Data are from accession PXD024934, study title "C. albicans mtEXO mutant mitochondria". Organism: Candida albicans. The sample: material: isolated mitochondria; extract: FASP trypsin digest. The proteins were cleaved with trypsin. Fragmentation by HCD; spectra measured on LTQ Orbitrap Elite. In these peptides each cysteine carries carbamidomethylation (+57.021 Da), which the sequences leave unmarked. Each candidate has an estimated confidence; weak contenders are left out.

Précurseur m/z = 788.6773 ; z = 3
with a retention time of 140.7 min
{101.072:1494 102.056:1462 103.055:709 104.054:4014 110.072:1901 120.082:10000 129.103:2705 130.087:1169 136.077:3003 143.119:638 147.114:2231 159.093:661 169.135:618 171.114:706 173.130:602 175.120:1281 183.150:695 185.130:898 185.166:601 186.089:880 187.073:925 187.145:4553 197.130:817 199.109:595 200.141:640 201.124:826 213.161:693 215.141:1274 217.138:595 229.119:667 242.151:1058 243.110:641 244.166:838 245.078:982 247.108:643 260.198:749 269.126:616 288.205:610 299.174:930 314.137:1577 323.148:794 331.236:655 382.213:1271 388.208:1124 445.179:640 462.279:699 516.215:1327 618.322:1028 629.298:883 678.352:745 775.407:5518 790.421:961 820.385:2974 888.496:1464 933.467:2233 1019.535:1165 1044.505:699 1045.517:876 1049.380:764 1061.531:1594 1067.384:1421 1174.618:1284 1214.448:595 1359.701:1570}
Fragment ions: imm F 120.082; y7 775.407; imm M 104.054; imm Y 136.077; y1-H2O 129.103; y1 147.114; internal PTD 314.137; a1 101.072; y8 888.496; imm E 102.056; b9 1067.384; internal PTDMA 516.215; y1-NH3 130.087; y9 1019.535; y7++ 388.208; internal ED 245.078; internal GE 187.073; internal AL 185.130; internal PTDMAL 629.298; b9-H2O 1049.380; y2 260.198; y6 678.352; internal PT-CO 171.114; y4 462.279; y3 331.236; internal PTDM 445.179; internal PT 199.109; b10 1214.448
Best hit: QYEDDETGEFMMLPTDMALK
Confidence: 99%
Mass error: +3.9 ppm; Matched intensity: 56%; Bond coverage: 10 of 19; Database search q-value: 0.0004; From protein: Cytochrome c peroxidase, mitochondrial (CCP1, Q5AEN1); Protein's organism: Candida albicans; Residues whose order the peaks leave open: Q1-E9, T15-D16
Further peaks fit a co-eluting peptide: TIGGALQISDNSELR [z=2] - y1 175.120; b2 215.141; y2 288.205; y5 618.322; y7 820.385; y8 933.467; y9 1061.531; y10 1174.618; y13 1359.701